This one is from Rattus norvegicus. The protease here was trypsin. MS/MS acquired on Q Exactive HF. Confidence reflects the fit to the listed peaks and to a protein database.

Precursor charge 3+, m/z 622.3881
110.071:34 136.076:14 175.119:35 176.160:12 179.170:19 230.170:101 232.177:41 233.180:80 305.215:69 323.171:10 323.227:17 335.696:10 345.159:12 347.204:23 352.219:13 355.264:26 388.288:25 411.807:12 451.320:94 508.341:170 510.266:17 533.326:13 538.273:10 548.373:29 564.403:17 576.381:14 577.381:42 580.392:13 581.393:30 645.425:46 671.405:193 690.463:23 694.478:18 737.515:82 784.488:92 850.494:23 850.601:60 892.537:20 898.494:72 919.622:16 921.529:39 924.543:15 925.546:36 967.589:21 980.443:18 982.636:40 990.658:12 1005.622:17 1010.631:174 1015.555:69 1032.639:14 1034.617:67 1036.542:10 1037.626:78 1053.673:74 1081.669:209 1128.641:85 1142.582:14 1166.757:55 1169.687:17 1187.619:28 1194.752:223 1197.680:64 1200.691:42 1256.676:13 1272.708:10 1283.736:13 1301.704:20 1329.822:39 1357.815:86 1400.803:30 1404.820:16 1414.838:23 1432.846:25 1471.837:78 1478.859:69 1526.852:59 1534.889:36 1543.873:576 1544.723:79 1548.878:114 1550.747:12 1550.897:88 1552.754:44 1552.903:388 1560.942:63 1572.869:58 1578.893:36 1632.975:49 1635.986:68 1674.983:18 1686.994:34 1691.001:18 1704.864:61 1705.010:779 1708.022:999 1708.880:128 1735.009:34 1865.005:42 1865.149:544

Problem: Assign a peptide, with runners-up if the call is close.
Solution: (tmtpro)-K(tmtpro)LC(cam)ALYGK(tmtpro)
Reliability: confident, 99%

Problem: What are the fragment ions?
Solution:
136.076,immonium Y
305.215,tag ion
345.159,internal-LC(cam)A
451.320,y1
508.341,y2
671.405,y3
737.515,b1
784.488,y4
850.601,b2
982.636,a3
1010.631,b3
1015.555,y6
1053.673,a4
1081.669,b4
1128.641,y7
1166.757,a5
1194.752,b5
1329.822,a6
1357.815,b6
1414.838,b7
1865.149,precursor